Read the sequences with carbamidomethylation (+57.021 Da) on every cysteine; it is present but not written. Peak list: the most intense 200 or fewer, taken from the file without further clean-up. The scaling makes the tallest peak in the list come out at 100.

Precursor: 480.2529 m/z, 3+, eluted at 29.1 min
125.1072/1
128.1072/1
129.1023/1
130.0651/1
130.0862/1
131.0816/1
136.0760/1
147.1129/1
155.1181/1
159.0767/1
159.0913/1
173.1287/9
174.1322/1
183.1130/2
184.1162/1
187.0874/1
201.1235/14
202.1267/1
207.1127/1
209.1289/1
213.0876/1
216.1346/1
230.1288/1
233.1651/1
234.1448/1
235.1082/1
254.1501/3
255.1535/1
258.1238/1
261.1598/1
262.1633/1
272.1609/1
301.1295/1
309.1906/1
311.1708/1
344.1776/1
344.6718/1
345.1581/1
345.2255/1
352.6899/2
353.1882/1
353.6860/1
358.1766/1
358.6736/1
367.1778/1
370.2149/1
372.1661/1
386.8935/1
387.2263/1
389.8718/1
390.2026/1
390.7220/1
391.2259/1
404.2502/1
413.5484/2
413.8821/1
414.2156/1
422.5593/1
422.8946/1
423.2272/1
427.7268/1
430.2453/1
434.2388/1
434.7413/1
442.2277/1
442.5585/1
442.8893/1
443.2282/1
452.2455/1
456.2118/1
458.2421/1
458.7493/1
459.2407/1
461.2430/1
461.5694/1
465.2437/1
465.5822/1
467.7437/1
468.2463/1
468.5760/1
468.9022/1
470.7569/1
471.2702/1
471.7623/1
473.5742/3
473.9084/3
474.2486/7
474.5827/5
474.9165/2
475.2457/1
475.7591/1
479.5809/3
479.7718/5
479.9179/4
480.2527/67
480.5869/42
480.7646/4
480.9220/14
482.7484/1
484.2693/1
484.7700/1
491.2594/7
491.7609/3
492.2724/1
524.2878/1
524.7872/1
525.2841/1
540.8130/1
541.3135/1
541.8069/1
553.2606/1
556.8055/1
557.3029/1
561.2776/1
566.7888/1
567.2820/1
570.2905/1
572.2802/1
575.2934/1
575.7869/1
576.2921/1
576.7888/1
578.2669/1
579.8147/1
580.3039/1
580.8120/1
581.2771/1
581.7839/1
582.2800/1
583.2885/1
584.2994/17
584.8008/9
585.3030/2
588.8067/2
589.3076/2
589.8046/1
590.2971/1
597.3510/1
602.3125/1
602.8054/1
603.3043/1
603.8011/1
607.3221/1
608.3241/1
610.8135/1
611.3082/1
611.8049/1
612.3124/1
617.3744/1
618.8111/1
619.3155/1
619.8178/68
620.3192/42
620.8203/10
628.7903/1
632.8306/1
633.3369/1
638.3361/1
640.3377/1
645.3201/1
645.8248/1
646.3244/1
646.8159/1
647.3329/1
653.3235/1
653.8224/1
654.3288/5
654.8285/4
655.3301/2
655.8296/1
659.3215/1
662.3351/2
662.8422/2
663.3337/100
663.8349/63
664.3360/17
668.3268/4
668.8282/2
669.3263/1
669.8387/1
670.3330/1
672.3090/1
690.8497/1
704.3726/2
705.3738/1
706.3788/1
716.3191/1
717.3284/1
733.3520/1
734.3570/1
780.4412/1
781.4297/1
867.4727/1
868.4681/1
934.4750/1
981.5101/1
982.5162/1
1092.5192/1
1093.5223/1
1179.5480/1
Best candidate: ISAWNSYGRGLSK - 0.90
PTMs: none
Molecular formula: C64H99N19O19
Calculated mass: 1437.7365 Da
Bonds covered: 11 of 12
Observed mass: 1437.737 Da
Marked peaks: 147.1129 -> y1, 234.1448 -> y2, 404.2502 -> y4, 617.3744 -> y6, 309.1906 -> y6^2, 780.4412 -> y7, 390.7220 -> y7^2, 867.4727 -> y8, 434.2388 -> y8^2, 981.5101 -> y9, 491.2594 -> y9^2, 584.2994 -> y10^2, 389.8718 -> y10^3, 619.8178 -> y11^2, 413.5484 -> y11^3, 663.3337 -> y12^2, 442.5585 -> y12^3, 201.1235 -> b2, 272.1609 -> b3, 458.2421 -> b4, 572.2802 -> b5, 659.3215 -> b6, 1092.5192 -> b10, 603.3043 -> b11^2, 129.1023 -> y1-H2O, 130.0862 -> y1-NH3, 216.1346 -> y2-H2O, 482.7484 -> y9-NH3^2, 575.2934 -> y10-H2O^2, 575.7869 -> y10-NH3^2, 610.8135 -> y11-H2O^2, 611.3082 -> y11-NH3^2, 654.3288 -> y12-H2O^2, 183.1130 -> b2-H2O, 254.1501 -> b3-H2O, 173.1287 -> a2, 430.2453 -> a4, 474.2486 -> p-H2O^3, 480.2527 -> p^3, 131.0816 -> int(SA-CO), 159.0767 -> int(SA), 230.1288 -> int(AW-CO), 258.1238 -> int(AW), 301.1295 -> int(WN), 345.1581 -> int(SAW), 372.1661 -> int(AWN), 136.0760 -> immonium Y, 159.0913 -> immonium W, 174.1322 -> a2+i, 184.1162 -> b2-H2O+i, 202.1267 -> b2+i, 255.1535 -> b3-H2O+i, 391.2259 -> y7^2+i, 413.8821 -> y11^3+i, 414.2156 -> y11^3+2i, 434.7413 -> y8^2+i, 442.8893 -> y12^3+i, 443.2282 -> y12^3+2i, 474.5827 -> p-H2O^3+i, 474.9165 -> p-H2O^3+2i, 480.5869 -> p^3+i, 480.9220 -> p^3+2i, 491.7609 -> y9^2+i, 576.2921 -> y10-NH3^2+i, 576.7888 -> y10-NH3^2+2i, 584.8008 -> y10^2+i, 585.3030 -> y10^2+2i, 603.8011 -> b11^2+i, 611.8049 -> y11-NH3^2+i, 612.3124 -> y11-NH3^2+2i, 620.3192 -> y11^2+i, 620.8203 -> y11^2+2i, 654.8285 -> y12-H2O^2+i, 655.3301 -> y12-H2O^2+2i, 655.8296 -> y12-H2O^2+3i, 663.8349 -> y12^2+i, 664.3360 -> y12^2+2i, 868.4681 -> y8+i, 982.5162 -> y9+i, 1093.5223 -> b10+i

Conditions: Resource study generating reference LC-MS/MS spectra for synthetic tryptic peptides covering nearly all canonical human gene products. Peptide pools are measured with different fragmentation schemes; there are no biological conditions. Sample details: run type: standard. Which fragmentation method? HCD. Sample: chemically synthesised peptides.